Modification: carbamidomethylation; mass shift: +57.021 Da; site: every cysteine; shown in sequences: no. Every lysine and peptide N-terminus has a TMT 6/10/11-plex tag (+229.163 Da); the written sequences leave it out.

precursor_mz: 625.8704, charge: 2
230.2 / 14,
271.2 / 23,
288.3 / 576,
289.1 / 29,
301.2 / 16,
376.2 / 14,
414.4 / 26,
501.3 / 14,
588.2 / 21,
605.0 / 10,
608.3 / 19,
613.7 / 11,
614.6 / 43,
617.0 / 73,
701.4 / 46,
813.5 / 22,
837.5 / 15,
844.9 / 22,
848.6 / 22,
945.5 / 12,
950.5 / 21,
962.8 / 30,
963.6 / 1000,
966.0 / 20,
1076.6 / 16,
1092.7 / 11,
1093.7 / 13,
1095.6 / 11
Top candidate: ALSSIFDIR
Match confidence: near certain
Mods: only the fixed ones
Molecular formula: C54[13C]4H96N13[15N]O16
Explained intensity: 85%
Cleavages seen: 6 of 8
Source protein: RNA-binding protein (PAPYR_3612, A0ABQ8UN51)
Location: 185-193
Organism: Paratrimastix pyriformis
Stretches of unproven order: S3-I5
Fragment ions: y(2)-NH3 = 271.2 | y(2) = 288.3 | b(1) = 301.2 | b(2) = 414.4 | precursor-H2O++ = 617.0 | b(5) = 701.4 | b(6) = 848.6 | y(8) = 950.5 | b(7) = 963.6 | b(8) = 1076.6

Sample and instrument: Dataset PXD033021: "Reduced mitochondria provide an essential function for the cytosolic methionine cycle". Sample source (organism): Paratrimastix pyriformis. The study maps the subcellular proteome of the free-living anaerobic flagellate Paratrimastix pyriformis, which has reduced mitochondria, using LOPIT. Differential centrifugation fractions were TMT-labelled, pooled into one multiplex and split into high-pH reversed-phase fractions, to assign proteins to organelles including those of one-carbon folate metabolism. Sample conditions: material: cells; tmt channels: differential centrifugation subcellular fractions (LOPIT). The peptides come from proteins digested with trypsin. Mass spectrometer Orbitrap Fusion, fragmentation CID. MS2 resolution: low (0.5 m/z tolerance).